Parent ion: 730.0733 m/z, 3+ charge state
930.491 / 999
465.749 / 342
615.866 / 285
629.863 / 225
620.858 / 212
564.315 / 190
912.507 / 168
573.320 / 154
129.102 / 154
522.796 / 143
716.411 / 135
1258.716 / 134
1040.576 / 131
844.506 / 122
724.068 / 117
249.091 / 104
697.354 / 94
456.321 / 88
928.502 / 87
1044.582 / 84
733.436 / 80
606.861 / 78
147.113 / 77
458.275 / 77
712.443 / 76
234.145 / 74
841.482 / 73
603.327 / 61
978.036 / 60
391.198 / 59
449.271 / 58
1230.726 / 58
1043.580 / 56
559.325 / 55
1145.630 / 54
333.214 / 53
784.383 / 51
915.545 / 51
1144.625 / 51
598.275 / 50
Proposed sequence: FLRGELKAETIPQEKDVSK
Probability correct: 0.99
Lower-ranked matches: none close
Elemental formula: C97H162N26O31 | Matched intensity: 75% | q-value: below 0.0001 | Protein: Pyruvate carboxylase subunit B (pycB, Q6M0D1) | Location: 439-457 | Protein's organism: Methanococcus maripaludis | Residues the ladder does not order: F1-E5, P12-D16
Peak annotations: 129.102 [y1-18], 147.113 [y1], 234.145 [y2], 333.214 [y3], 449.271 [b8-18(2+)], 458.275 [b8(2+)], 465.749 [y8(2+)], 522.796 [b9(2+)], 564.315 [b10-18(2+)], 573.320 [b10(2+)], 603.327 [b5], 620.858 [b11-18(2+)], 629.863 [b11(2+)], 697.354 [internal-PQEKDV], 716.411 [b6], 724.068 [precursor-18(3+)], 844.506 [b7], 915.545 [b8], 928.502 [b16(2+)], 930.491 [y8], 978.036 [b17(2+)], 1043.580 [y9], 1044.582 [b9], 1144.625 [y10], 1145.630 [b10], 1230.726 [a11], 1258.716 [b11]

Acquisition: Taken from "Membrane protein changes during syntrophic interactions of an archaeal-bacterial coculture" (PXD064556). The study's record names Nitratidesulfovibrio vulgaris str. Hildenborough and Methanococcus maripaludis S2. Conditions of this sample: treatment: monoculture; material: whole cells; medium: CCMA medium, anaerobic, 37 °C; time: stationary phase. Digestion of the proteins employed trypsin. Mass spectrometer Orbitrap Exploris 480, fragmentation HCD.